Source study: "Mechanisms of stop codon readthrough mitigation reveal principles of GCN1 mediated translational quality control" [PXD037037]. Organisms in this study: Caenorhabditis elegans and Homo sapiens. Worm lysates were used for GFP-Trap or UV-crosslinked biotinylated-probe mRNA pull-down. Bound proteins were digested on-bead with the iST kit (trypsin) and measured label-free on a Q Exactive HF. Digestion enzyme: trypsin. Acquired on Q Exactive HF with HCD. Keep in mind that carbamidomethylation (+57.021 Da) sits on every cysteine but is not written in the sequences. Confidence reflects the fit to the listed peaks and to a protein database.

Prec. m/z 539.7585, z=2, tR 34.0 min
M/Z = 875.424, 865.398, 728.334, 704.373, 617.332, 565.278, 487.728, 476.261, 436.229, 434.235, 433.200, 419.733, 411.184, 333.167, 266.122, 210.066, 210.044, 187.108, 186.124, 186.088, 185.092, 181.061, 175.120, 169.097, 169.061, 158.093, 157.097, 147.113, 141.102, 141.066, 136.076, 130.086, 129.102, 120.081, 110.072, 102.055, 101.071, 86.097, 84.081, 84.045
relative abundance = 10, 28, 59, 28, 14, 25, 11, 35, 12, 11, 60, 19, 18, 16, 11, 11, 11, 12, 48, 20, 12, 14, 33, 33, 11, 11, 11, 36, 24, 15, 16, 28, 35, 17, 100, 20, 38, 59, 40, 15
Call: NVHYENFR - highly likely, 90%
Modified residues: none
Chemical formula: C48H67N15O14
Theoretical neutral mass: 1077.4992 Da
Precursor error: +3.0 ppm
Matched intensity: 45%
Cleavages seen: 5 of 7
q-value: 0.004
Protein: Septin (unc-59, Q9U334)
Organism: Caenorhabditis elegans
Neutral mass: 1077.502 Da
Ion assignments: 84.045 -> imm. E-18; 102.055 -> imm. E; 110.072 -> imm. H; 120.081 -> imm. F; 136.076 -> imm. Y; 158.093 -> y1-17; 175.120 -> y1; 186.124 -> a2; 333.167 -> b3-18; 433.200 -> y6^2; 436.229 -> y3; 565.278 -> y4; 728.334 -> y5; 865.398 -> y6